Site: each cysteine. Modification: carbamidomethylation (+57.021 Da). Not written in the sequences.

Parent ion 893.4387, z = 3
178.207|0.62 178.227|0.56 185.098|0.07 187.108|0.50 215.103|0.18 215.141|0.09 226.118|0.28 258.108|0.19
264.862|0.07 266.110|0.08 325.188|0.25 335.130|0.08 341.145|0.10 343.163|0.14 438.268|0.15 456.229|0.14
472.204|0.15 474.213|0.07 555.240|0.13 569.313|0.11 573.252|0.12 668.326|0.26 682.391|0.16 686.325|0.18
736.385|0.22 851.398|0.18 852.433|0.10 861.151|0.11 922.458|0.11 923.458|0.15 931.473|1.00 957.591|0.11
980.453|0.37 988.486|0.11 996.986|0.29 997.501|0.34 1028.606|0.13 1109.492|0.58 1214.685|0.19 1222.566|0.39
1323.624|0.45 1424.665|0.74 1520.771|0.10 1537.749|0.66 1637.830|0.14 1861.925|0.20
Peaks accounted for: 736.385 y5, 851.398 y6 +D, 980.453 y7 +E, 1109.492 y8 +E, 555.240 y8 2+, 1222.566 y9 +L, 1323.624 y10 +T, 1424.665 y11 +T, 1537.749 y12 +L, 1861.925 y15 +PQV, 931.473 y15 2+, 996.986 y16 2+ +M, 215.103 b2 +DV, 343.163 b3 +Q, 472.204 b4 +E, 573.252 b5 +T, 686.325 b6 +L, 922.458 y15-H2O 2+, 988.486 y16-NH3 2+, 668.326 b6-H2O, 187.108 a2, 215.141 internal-TL, 226.118 internal-PQ, 258.108 internal-QE, 325.188 internal-PQV, 438.268 internal-PQVL, 456.229 internal-MPQV
Best match: DVQETLMPQVLTTLEEDSK[GG]MTR
Est. probability: 99%
Chemical formula: C111H188N30O42S2 | Calculated monoisotopic mass: 2677.2939 Da | Intensity explained: 71% | Cleavages seen: 14 of 21 | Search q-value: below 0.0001 | Protein match: Dynein axonemal assembly factor 5 (DNAAF5, Q86Y56) | Residues whose order the peaks leave open: D1-V2, P8-V10, S18-R22

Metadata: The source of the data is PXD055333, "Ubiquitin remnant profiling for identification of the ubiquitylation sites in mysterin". This sample is of Homo sapiens origin. The sample: strain: HEK293T; material: cells; genotype: mysterin RING finger and ATPase mutant (H4014N/K2426A/K2775A) overexpression; extract: K-ε-GG ubiquitin remnant peptide enrichment. Protease for the digest: trypsin. Note that the data were acquired on Orbitrap Fusion Lumos with HCD fragmentation.